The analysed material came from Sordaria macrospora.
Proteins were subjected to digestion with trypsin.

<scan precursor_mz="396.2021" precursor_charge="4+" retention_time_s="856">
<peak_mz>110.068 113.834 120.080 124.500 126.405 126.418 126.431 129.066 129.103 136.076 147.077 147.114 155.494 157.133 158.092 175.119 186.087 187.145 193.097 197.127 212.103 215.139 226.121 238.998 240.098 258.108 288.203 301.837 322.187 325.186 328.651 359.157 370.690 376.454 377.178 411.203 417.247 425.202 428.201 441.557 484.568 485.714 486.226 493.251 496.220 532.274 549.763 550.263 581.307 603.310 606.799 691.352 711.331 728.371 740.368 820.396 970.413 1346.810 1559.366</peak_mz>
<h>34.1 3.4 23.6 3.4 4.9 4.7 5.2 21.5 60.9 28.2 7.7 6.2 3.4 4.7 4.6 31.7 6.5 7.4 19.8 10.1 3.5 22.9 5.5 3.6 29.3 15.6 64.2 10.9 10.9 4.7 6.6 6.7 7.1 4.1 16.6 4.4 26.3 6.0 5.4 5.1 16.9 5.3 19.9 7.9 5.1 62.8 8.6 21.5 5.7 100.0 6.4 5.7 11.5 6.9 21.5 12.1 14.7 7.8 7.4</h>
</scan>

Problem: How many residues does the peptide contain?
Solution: A total of 13 residues.

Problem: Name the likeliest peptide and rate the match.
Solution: LEQIKDDHADEIR [secure, 99%]

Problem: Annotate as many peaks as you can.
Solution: [(603.310, "y5"), (288.203, "y2"), (532.274, "y4"), (175.119, "y1"), (240.098, "internal EQ-H2O"), (417.247, "y3"), (215.139, "a2"), (740.368, "y6"), (258.108, "internal EQ"), (970.413, "y8"), (549.763, "y9++"), (370.690, "y6++"), (359.157, "internal KDD"), (428.201, "y7++"), (485.714, "y8++"), (158.092, "y1-NH3")]

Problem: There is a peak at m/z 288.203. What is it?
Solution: Ion y2 is the peak at m/z 288.203: the last 2 residues (IR), charge 1+.

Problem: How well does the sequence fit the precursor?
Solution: Error in ppm: -0.1 (calculated m/z 396.2021).

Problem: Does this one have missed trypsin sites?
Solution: 1 missed, following K5.

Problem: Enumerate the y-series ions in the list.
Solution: y1, y2, y3, y4, y5, y6, y7, y8 and y9.